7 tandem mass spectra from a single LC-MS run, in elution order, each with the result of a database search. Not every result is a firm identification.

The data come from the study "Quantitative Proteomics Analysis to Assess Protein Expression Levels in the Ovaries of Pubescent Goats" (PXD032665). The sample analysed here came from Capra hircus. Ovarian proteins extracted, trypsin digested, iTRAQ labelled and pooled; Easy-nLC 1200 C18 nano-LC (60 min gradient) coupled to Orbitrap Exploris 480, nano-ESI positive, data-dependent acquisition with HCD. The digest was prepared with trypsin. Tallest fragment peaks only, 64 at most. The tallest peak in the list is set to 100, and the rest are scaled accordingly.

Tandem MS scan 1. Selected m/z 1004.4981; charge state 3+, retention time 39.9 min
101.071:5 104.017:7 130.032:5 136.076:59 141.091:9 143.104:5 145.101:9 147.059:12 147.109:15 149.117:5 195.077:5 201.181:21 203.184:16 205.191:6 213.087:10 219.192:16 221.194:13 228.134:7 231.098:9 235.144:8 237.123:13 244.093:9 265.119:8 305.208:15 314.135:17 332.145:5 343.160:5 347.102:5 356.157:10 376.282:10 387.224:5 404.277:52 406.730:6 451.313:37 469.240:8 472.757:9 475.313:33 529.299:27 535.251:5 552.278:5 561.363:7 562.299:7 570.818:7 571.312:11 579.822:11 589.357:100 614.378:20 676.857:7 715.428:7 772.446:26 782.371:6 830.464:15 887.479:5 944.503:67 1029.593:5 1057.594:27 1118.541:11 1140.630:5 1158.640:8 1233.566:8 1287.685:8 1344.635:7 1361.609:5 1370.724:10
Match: no reliable match
Precursor neutral mass: 3010.472 Da

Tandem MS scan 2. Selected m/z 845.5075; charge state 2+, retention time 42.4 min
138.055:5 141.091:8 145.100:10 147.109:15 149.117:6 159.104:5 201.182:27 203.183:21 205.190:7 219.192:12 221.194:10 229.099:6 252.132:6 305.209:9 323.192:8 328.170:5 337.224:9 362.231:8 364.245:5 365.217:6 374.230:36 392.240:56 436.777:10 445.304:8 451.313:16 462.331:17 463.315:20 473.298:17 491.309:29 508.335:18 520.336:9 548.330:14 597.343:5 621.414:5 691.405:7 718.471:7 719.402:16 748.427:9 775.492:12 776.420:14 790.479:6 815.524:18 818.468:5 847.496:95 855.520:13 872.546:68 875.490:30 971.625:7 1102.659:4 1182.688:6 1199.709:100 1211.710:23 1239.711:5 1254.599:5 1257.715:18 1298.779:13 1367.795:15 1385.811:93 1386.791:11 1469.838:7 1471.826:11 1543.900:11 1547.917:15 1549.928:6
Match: no confident match
Precursor neutral mass: 1689.000 Da

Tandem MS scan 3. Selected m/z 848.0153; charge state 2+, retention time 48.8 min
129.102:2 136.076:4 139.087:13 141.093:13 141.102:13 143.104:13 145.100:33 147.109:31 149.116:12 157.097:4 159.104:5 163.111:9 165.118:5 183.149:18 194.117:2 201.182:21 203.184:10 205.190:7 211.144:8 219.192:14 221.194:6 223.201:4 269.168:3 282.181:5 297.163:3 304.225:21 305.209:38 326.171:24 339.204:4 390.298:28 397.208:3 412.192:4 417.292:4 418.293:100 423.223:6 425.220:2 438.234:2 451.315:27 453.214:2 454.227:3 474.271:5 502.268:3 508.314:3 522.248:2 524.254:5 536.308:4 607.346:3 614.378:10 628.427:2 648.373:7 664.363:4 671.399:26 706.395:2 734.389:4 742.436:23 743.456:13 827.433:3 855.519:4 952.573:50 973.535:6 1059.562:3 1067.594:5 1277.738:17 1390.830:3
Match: [iTRAQ8plex]-IPLDPIAGYK[iTRAQ8plex] (confidence 0.99)
Backbone bonds with an ion: 8 of 9 | Precursor neutral mass: 1694.016 Da
Explained peaks: 136.076 is imm(Y) | 183.149 is internal PL-CO | 211.144 is internal PL | 282.181 is internal PIA | 305.209 is cleaved tag | 326.171 is internal PLD | 339.204 is internal PIAG | 390.298 is a1 | 397.208 is internal DPIA | 418.293 is b1 | 423.223 is internal PLDP | 451.315 is y1 | 536.308 is internal PLDPI | 607.346 is internal PLDPIA | 614.378 is y2 | 628.427 is b3 | 671.399 is y3 | 742.436 is y4 | 743.456 is b4 | 855.519 is y5 | 952.573 is y6 | 1067.594 is y7 | 1277.738 is y9

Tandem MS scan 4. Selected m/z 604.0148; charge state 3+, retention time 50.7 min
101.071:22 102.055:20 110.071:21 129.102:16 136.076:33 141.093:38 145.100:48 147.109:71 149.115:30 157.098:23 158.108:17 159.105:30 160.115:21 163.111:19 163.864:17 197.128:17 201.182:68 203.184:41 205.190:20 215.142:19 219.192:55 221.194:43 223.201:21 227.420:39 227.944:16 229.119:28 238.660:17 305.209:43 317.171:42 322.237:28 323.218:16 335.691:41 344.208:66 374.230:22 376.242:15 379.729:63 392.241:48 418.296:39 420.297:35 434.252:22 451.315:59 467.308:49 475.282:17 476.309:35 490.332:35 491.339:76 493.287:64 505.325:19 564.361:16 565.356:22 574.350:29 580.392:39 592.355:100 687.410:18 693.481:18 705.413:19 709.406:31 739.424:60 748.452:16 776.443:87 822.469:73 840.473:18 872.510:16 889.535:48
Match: [iTRAQ8plex]-STVFTIFGSNK[iTRAQ8plex] as its M+1 isotope (confidence 0.99)
Backbone bonds with an ion: 8 of 10 | Precursor neutral mass: 1809.023 Da (M+1 peak)
Explained peaks: 305.209 is cleaved tag | 392.241 is b1 | 451.315 is y1 | 475.282 is b2-H2O | 493.287 is b2 | 564.361 is a3 | 565.356 is y2 | 574.350 is b3-H2O | 592.355 is b3 | 709.406 is y4 | 739.424 is b4 | 840.473 is b5

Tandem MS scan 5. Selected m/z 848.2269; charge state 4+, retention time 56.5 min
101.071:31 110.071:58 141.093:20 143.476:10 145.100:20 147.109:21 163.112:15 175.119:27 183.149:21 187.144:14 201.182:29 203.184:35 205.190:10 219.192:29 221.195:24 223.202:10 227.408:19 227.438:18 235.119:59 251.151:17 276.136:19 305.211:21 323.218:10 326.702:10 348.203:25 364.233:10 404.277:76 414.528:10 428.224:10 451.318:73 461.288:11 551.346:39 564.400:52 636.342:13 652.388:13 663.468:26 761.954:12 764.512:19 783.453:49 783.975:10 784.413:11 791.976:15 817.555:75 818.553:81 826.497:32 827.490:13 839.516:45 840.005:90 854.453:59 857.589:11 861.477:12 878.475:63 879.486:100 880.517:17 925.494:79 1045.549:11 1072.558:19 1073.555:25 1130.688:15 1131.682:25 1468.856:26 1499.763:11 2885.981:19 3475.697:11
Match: [iTRAQ8plex]-VFTSDAFQALDLHPHLISTIN[Deamidated]TVLK[iTRAQ8plex] (confidence 0.50) / [iTRAQ8plex]-VFTSDAFQALDLHPHLISTINTVLK[iTRAQ8plex] as its M+1 isotope (confidence 0.35)
Precursor neutral mass: 3388.878 Da
Explained peaks (first sequence): 101.071 is imm(Q) | 110.071 is imm(H) | 305.211 is cleaved tag | 348.203 is internal LHP | 364.233 is internal HLI | 404.277 is b1 | 451.318 is y1 | 461.288 is internal PHLI | 551.346 is b2 | 564.400 is y2 | 652.388 is b3 | 663.468 is y3 | 764.512 is y4 | 854.453 is b5 | 880.517 is y13-H2O(2+) | 925.494 is b6 | 1072.558 is b7 | 1073.555 is b7 isotope | 1499.763 is b11

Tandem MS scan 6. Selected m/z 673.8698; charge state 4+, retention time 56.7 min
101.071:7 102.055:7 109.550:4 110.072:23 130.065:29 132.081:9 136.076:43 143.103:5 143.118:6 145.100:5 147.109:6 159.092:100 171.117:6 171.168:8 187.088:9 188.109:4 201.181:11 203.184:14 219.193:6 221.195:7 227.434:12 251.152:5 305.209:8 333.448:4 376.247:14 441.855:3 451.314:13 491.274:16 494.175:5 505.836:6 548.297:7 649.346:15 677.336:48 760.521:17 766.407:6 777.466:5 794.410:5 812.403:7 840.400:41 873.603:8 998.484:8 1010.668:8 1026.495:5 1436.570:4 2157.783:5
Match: [iTRAQ8plex]-ADGEYWLGLQNMHLLT[Dehydrated]LK[iTRAQ8plex] (confidence 0.85)
Backbone bonds with an ion: 11 of 17 | Precursor neutral mass: 2691.450 Da
Explained peaks: 101.071 is imm(Q) | 102.055 is imm(E) | 110.072 is imm(H) | 136.076 is imm(Y) | 159.092 is imm(W) | 305.209 is cleaved tag | 376.247 is b1 | 451.314 is y1 | 491.274 is b2 | 505.836 is y6(2+) | 548.297 is b3 | 649.346 is a4 | 677.336 is b4 | 760.521 is y4 | 777.466 is y11(2+) | 812.403 is a5 | 840.400 is b5 | 873.603 is y5 | 998.484 is a6 | 1010.668 is y6 | 1026.495 is b6

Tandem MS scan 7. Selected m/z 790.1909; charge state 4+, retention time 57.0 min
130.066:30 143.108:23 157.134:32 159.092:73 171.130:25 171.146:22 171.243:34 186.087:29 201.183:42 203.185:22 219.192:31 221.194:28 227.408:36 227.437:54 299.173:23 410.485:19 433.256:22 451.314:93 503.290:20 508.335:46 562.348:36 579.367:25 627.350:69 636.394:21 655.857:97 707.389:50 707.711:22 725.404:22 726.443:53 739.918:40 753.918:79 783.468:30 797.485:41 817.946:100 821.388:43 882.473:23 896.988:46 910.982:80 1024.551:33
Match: [iTRAQ8plex]-GATD[Carbamidomethyl]DK[iTRAQ8plex]GPVAGWINALEAFQK[iTRAQ8plex] (confidence 0.35) / [iTRAQ8plex]-GATDD[Carbamidomethyl]K[iTRAQ8plex]GPVAGWINALEAFQK[iTRAQ8plex] (confidence 0.35)
Precursor neutral mass: 3156.734 Da
Explained peaks (first sequence): 159.092 is imm(W) | 186.087 is internal NA | 451.314 is y1 | 562.348 is y2-NH3 | 579.367 is y2 | 627.350 is b6(2+) | 655.857 is b7(2+) | 726.443 is y3 | 753.918 is b9(2+) | 797.485 is y4 | 817.946 is b11(2+) | 821.388 is b5 | 910.982 is b12(2+) | 1024.551 is b14(2+)